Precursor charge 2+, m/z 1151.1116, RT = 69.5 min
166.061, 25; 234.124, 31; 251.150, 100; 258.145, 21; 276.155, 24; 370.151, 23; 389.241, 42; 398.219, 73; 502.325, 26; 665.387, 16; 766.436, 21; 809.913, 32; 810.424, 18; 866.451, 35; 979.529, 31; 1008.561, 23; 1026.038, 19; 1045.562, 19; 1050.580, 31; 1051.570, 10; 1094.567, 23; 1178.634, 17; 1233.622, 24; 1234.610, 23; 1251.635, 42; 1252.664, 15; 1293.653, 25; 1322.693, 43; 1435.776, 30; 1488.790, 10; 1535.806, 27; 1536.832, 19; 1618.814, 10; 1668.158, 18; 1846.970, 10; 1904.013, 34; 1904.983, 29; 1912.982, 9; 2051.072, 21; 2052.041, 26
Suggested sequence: IHFGPTGK[Formyl]LAGADIETYLLEK
Certainty: fair, 80%
Alternative assignments: none
Ions assigned: 251.150 = b2, 398.219 = b3, 1322.693 = y12, 1251.635 = y11, 389.241 = y3, 866.451 = b8, 1904.013 = y18, 809.913 = b16-H2O++, 979.529 = b9, 1050.580 = b10, 1435.776 = y13, 502.325 = y4, 1293.653 = b13, 276.155 = y2, 1234.610 = y11-NH3, 1094.567 = y20++, 1008.561 = y8, 258.145 = y2-H2O, 766.436 = y6, 2051.072 = y19, 1026.038 = y19++, 1178.634 = b12, 665.387 = y5, 1846.970 = y17, 1618.814 = b16-H2O, 1912.982 = b18

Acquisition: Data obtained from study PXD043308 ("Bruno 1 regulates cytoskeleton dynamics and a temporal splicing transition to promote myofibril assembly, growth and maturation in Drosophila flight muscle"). Sample: Drosophila melanogaster. Recorded for this sample: material: flight muscle. Protein digestion was performed with trypsin. Spectra were recorded on Q Exactive HF using HCD fragmentation.